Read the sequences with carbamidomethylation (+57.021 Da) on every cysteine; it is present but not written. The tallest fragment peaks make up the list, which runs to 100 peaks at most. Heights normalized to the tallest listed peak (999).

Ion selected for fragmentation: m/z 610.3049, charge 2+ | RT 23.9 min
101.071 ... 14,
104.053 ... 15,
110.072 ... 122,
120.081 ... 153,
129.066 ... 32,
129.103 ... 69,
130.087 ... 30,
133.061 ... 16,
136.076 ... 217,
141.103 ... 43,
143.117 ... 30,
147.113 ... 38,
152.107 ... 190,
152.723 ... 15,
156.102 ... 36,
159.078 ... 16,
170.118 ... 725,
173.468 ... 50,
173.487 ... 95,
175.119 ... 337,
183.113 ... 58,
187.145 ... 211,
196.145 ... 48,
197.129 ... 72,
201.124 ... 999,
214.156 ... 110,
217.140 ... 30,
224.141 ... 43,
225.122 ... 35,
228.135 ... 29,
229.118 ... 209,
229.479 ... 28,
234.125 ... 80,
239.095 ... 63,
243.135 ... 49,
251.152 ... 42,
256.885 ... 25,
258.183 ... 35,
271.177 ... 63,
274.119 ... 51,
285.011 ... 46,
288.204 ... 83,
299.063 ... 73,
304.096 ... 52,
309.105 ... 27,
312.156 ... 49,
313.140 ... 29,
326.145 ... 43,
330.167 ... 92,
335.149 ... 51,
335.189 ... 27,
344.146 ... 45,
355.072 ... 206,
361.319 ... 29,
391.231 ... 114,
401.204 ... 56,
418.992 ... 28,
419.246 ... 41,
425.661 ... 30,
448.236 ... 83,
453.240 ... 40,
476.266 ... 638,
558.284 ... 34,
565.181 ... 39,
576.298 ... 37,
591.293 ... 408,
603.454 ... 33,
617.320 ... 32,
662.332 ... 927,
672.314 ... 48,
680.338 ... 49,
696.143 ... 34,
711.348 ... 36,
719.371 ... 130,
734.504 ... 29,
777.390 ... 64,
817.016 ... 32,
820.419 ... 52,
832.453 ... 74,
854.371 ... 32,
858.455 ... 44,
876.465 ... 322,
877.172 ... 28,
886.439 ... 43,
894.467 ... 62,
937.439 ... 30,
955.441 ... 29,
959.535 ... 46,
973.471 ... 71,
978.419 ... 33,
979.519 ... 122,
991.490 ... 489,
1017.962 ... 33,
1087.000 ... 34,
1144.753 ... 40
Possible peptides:
1) DLDK[hydroxyisobutyryl]ADGMIR, highly likely
Mods: hydroxyisobutyrylation on K4 | Formula: C50H86N14O19S | Mass error: +3.1 ppm | Explained intensity: 50% | Bond coverage: 8 of 9 | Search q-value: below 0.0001 | Protein: Plectin (Plec, Q9QXS1) | Residues whose order the peaks leave open: D1-L2
Peak annotations:
104.053 → Imm-M
175.119 → y1
201.124 → a2
229.118 → b2
271.177 → y2-NH3
288.204 → y2
304.096 → internal DGM
330.167 → internal DK[hydroxyisobutyryl]
344.146 → b3
401.204 → internal DK[hydroxyisobutyryl]A
419.246 → y3
476.266 → y4
558.284 → b4
591.293 → y5
662.332 → y6
858.455 → y7-H2O
876.465 → y7
973.471 → y8-H2O
991.490 → y8

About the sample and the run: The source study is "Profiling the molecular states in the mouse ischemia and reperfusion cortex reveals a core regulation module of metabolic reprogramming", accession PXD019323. The sample under study is from Mus musculus. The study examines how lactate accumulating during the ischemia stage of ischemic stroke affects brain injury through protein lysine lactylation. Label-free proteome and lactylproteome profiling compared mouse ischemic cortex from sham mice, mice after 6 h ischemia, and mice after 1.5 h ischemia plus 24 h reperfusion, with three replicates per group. Peptides were generated by digestion with trypsin. Fragmentation: HCD; instrument: Q Exactive Plus.